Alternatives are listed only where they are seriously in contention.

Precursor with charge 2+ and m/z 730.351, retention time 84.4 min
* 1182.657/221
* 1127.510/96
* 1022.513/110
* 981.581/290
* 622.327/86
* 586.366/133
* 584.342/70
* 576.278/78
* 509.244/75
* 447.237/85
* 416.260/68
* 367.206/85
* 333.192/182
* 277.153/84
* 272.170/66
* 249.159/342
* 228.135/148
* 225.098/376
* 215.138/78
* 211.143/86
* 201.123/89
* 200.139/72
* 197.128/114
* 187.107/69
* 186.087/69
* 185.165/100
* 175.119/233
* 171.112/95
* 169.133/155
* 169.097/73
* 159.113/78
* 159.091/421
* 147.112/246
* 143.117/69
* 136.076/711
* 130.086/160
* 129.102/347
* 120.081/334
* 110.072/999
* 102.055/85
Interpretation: HSGINLFDENWK
How sure: very high
PTMs: none | Molecular formula: C66H94N18O20 | Calculated mass: 1458.6892 Da | Intensity explained: 54% | Backbone bonds with an ion: 7 of 11 | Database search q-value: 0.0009 | Neutral mass: 1458.687 Da | Order taken from the database: H1-S2, G3-N5, F7-D8
Assigned peaks: {"102.06": "imm. E", "110.07": "imm. H", "120.08": "imm. F", "129.10": "y1-H2O", "130.09": "y1-NH3", "143.12": "int. GI-CO", "147.11": "y1", "159.09": "imm. W", "171.11": "int. GI", "200.14": "int. IN-CO", "225.10": "b2", "228.14": "int. IN", "333.19": "y2", "447.24": "y3", "509.24": "b5", "576.28": "y4", "622.33": "b6", "1127.51": "b10"}

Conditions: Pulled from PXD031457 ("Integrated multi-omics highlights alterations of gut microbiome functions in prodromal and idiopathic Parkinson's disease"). Sample conditions: organism: human gut metagenome; material: feces. Cleavage enzyme: trypsin. The mass spectrometer was Q Exactive HF.